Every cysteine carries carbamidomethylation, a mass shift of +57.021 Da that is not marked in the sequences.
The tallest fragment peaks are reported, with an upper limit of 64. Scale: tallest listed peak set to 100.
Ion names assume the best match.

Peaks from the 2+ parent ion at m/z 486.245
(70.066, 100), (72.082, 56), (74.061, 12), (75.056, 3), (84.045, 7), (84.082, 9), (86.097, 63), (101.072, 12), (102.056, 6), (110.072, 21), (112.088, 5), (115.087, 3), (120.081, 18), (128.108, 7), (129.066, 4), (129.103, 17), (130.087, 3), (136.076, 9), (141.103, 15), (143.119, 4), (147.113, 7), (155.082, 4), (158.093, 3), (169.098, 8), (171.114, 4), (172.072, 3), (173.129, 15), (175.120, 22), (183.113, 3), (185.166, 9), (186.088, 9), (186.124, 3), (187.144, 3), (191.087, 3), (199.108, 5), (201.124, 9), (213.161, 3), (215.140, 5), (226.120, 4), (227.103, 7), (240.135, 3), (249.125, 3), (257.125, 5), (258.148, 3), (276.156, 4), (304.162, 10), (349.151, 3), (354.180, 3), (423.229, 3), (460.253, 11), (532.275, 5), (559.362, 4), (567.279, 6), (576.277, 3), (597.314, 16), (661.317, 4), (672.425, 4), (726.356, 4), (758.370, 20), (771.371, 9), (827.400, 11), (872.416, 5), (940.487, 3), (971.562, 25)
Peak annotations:
| m/z | ion |
|---|---|
| 147.11 | y1 |
| 276.16 | y2 |
| 423.23 | y3 |
| 567.28 | y5 |
| 771.37 | y7 |
| 872.42 | y8 |
| 201.12 | b2 |
| 258.15 | b3 |
| 129.10 | y1-H2O |
| 130.09 | y1-NH3 |
| 183.11 | b2-H2O |
| 240.14 | b3-H2O |
| 173.13 | a2 |
| 349.15 | int. GFGS |
| 72.08 | Imm-V |
| 74.06 | Imm-T |
| 84.05 | Imm-E-H2O |
| 84.08 | Imm-K-NH3 |
| 102.06 | Imm-E |
| 120.08 | Imm-F |
Peptide candidates: {"VTGFGSFEK": "95%"}
Modified residues: none
Formula: C45H66N10O14
Theoretical neutral mass: 970.4760 Da
Explained intensity: 30%
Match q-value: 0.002
Precursor neutral mass: 970.475 Da
Stretches of unproven order: G5-S6

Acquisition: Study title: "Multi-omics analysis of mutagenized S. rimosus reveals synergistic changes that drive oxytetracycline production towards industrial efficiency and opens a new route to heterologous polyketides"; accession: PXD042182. Organism: Streptomyces rimosus subsp. rimosus. Recorded for this sample: material: cells. The digest was prepared with trypsin. Recorded on Q Exactive HF. Where isotope peaks gave a fragment's charge, it was converted to its singly charged m/z.